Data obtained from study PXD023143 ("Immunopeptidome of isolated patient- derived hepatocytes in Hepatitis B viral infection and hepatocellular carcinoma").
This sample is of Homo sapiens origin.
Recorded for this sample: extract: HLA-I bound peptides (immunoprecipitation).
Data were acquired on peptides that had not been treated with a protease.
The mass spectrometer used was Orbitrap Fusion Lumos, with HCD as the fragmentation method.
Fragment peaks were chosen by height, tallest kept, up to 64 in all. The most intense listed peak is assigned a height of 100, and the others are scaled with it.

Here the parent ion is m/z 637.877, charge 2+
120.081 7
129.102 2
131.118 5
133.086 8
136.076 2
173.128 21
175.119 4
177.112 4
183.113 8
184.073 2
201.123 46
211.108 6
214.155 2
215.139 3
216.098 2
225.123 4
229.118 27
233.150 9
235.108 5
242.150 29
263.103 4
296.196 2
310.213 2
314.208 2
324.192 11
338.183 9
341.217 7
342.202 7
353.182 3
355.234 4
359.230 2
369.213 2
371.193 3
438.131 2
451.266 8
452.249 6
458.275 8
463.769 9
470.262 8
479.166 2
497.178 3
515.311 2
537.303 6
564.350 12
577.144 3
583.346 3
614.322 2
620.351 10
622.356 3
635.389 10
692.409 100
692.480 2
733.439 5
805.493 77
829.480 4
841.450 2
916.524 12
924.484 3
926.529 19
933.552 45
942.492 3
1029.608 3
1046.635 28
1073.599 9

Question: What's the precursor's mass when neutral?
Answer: Using (m/z − 1.00728) × 2, the mass is 1273.739 Da.

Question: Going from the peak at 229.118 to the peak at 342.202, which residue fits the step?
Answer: With a residue mass of 113.084, leucine or isoleucine (L/I) matches the gap of 113.084.

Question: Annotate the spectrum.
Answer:
175.119: y1+ +R
338.183: y2+ +Y
451.266: y3+ +I
564.350: y4+ +L
635.389: y5+ +A
692.409: y6+ +G
805.493: y7+ +L
933.552: y8+ +Q
1046.635: y9+ +L
229.118: b2+ +EV
342.202: b3+ +L
470.262: b4+ +Q
583.346: b5+ +L
916.524: y8-NH3+
1029.608: y9-NH3+
515.311: y9-NH3++
211.108: b2-H2O+
324.192: b3-H2O+
452.249: b4-H2O+
622.356: b6-H2O+
201.123: a2+
314.208: a3+
214.155: int LQ-CO
242.150: int LQ
341.217: int VLQ
355.234: int LQL
136.076: immonium Y

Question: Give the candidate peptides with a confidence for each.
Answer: EVLQLGALIYR (confidence 0.99)

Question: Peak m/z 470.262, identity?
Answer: The peak at m/z 470.262 belongs to b4+, i.e. the first 4 residues (EVLQ), charge 1+.

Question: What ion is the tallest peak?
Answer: The m/z 692.409 peak is y6+, meaning the last 6 residues (GALIYR), charge 1+.